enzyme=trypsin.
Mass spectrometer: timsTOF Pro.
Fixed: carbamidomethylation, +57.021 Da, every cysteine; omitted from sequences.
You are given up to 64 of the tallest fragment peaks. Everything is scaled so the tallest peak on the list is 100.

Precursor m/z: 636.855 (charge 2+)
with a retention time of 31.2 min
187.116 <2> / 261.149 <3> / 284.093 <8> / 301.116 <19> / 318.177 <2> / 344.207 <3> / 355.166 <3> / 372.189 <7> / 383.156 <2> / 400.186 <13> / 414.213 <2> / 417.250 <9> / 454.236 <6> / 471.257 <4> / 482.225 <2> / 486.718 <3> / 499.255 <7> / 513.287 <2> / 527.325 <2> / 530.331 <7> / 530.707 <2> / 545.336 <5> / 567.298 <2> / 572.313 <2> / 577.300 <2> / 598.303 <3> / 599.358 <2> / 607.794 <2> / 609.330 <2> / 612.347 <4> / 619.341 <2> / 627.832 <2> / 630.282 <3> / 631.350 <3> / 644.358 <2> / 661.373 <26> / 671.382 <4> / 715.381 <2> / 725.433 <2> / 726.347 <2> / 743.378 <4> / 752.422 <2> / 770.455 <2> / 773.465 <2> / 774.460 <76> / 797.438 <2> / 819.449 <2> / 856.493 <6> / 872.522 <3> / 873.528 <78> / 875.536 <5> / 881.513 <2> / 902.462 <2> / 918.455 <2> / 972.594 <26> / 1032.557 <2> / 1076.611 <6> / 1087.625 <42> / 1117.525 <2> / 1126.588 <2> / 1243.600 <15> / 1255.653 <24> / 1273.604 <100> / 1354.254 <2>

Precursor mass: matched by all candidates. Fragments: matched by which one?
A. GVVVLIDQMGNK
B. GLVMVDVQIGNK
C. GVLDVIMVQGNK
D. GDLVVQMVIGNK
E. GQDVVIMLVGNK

E, peptide GQDVVIMLVGNK.

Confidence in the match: 99%
Assignments: 873.528 y8, 774.460 y7, 1087.625 y10, 661.373 y6, 972.594 y9, 301.116 b3, 400.186 b4, 417.250 y4, 284.093 b3-NH3, 499.255 b5, 530.331 y5, 372.189 a4, 856.493 y8-NH3, 743.378 b7, 471.257 a5, 612.347 b6, 383.156 b4-NH3, 318.177 y3, 715.381 a7, 1126.588 b11, 482.225 b5-NH3, 644.358 y6-NH3, 726.347 b7-NH3